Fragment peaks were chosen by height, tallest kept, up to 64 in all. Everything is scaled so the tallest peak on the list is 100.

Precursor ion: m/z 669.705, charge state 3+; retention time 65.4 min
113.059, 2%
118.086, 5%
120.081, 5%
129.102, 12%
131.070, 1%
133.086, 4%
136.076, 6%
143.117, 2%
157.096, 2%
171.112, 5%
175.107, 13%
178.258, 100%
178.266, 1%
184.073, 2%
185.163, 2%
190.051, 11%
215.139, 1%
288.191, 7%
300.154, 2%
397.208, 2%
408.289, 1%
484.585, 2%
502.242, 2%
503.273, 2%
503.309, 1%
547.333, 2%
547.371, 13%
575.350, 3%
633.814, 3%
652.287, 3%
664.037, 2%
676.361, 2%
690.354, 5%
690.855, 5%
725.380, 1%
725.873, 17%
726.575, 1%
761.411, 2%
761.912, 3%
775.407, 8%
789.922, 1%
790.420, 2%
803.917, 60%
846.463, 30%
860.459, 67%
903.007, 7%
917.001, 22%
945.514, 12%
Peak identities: [(118.086, "y1"), (175.107, "y2"), (288.191, "y3"), (633.814, "b12^2"), (690.354, "b13^2"), (725.873, "b14^2"), (775.407, "b15^2"), (803.917, "b16^2"), (860.459, "b17^2"), (917.001, "b18^2"), (945.514, "b19^2"), (157.096, "y2-H2O"), (143.117, "internal AV-CO"), (171.112, "internal AV"), (120.081, "imm. F"), (690.855, "b13^2 13C")]
Rank 1: ATTGRSSRQSSFIAVGILGV [fairly high]
Modifications: none
Chemical formula: C86H147N27O28
Theoretical neutral mass: 2006.0909 Da
Matched intensity: 51%
Bond coverage: 8 of 19
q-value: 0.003
Protein: Scavenger receptor cysteine-rich type 1 protein M130 (CD163, Q86VB7)
Residues: 1040-1059
Taxon: Homo sapiens
Precursor neutral mass: 2006.093 Da
Order not shown by the fragments: A1-F12

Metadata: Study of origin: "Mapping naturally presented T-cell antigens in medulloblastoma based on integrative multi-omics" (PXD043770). Source species: Homo sapiens. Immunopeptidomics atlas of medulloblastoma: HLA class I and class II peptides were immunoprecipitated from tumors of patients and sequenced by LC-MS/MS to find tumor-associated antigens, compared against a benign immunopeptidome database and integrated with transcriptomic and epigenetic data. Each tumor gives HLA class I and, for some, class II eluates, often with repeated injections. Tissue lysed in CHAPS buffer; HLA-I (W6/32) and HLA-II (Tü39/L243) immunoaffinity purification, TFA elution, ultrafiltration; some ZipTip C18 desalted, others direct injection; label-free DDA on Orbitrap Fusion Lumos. Conditions of this sample: material: brain tumor tissue; clinical group: medulloblastoma; extract: HLA class II immunoprecipitation (Tü39 and L243). No protease step here; the peptides were measured undigested. Fragmentation by HCD; spectra measured on Orbitrap Fusion Lumos.